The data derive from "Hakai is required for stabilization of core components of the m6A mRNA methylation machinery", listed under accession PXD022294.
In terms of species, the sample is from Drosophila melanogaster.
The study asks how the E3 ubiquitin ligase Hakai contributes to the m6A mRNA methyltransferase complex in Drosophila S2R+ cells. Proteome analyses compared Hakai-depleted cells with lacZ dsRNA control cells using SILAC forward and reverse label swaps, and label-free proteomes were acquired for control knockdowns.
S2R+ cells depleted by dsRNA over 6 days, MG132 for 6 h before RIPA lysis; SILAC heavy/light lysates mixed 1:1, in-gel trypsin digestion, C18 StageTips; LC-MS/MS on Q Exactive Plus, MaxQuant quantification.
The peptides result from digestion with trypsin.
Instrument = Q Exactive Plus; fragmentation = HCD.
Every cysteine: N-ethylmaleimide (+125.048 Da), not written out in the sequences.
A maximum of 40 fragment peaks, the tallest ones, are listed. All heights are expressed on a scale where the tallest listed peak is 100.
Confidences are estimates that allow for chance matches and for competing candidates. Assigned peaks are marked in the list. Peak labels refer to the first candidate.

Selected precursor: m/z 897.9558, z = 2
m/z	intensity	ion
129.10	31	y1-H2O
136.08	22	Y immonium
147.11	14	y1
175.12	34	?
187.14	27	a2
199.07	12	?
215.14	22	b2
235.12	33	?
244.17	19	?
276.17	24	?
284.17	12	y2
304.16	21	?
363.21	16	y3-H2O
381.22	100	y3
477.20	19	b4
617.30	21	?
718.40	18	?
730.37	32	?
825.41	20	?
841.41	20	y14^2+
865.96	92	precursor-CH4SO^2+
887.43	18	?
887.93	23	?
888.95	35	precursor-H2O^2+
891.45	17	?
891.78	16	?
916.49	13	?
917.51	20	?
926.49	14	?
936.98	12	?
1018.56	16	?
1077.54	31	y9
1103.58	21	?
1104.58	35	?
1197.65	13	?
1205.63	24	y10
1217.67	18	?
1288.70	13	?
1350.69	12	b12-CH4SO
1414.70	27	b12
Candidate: LTM[Oxidation]DLKDFASYLPHK 99%
Elemental formula: C82H127N19O24S | Monoisotopic mass: 1793.9022 Da | Bonds covered: 8 of 14 | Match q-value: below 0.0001 | Source protein: TEP1-F (Tep4, M9PDR0) | Residues: 325-339 | Taxon: Drosophila melanogaster | Neutral mass: 1793.897 Da | Order not shown by the fragments: M3-D4, D7-L12